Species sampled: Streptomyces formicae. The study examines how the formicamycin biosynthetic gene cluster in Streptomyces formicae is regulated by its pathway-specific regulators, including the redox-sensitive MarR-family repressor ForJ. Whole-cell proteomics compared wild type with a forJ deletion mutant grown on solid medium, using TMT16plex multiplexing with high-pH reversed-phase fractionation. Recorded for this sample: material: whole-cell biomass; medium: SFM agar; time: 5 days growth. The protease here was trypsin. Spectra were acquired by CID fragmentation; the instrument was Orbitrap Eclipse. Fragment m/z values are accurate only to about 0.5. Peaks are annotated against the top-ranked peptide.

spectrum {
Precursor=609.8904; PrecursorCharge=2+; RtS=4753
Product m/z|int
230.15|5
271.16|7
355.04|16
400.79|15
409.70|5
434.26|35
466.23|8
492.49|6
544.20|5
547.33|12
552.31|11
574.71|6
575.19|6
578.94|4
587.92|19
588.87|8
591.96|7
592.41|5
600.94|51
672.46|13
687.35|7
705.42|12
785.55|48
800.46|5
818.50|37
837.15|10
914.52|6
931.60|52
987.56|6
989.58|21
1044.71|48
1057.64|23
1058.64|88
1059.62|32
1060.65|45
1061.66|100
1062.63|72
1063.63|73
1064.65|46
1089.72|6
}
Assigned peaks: 672.46 [y6], 785.55 [y7], 434.26 [b1], 547.33 [b2], 705.42 [b4], 818.50 [b5], 931.60 [b6], 1044.71 [b7], 271.16 [y2-NH3], 687.35 [b4-H2O], 800.46 [b5-H2O], 914.52 [b6-NH3], 600.94 [parent-H2O^2]
Leading candidate: (+304.21)-EIGTLLIR
Reliability: very likely, 90%
Alternatives: (+304.21)-ELGITLLR, long shot, 5%
Elemental formula: C49[13C]7H100N12[15N]2O15; Precursor mass error: -0.5 ppm; Protein match: Aminopeptidase YpdF (MP-, MA-, MS-, AP-, NP-specific) (KY5_1775c, A0A291Q5N2); Measured neutral mass: 1217.766 Da